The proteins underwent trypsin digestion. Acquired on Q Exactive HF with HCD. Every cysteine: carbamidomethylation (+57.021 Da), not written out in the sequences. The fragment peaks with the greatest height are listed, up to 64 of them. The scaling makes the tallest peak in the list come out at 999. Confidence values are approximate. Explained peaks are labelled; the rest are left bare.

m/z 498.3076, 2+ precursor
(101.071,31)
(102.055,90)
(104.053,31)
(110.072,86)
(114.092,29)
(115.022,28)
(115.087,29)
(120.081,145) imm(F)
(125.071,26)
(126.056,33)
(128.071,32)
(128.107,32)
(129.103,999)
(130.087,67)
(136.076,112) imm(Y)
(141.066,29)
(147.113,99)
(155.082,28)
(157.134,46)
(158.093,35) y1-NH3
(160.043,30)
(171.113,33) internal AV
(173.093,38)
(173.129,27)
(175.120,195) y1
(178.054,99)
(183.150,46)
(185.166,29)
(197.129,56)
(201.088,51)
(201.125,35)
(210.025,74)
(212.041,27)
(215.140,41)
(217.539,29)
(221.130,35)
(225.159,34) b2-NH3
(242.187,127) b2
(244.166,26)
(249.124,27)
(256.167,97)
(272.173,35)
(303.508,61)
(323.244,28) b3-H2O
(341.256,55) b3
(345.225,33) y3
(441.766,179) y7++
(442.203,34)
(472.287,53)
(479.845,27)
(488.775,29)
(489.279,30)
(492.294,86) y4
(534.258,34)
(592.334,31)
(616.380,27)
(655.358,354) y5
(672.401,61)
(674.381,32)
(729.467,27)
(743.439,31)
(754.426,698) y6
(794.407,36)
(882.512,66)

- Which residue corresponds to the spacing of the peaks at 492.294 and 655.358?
  Gap of 163.064 observed, consistent with residue mass 163.063 for tyrosine (Y).

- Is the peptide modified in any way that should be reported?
  No modifications to list.

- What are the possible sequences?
  IKVYFAVR
Confidence: 99%

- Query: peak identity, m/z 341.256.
  The ion observed at m/z 341.256 is b3. It represents the first 3 residues (IKV), charge 1+.

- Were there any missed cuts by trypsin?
  1 missed, following K2.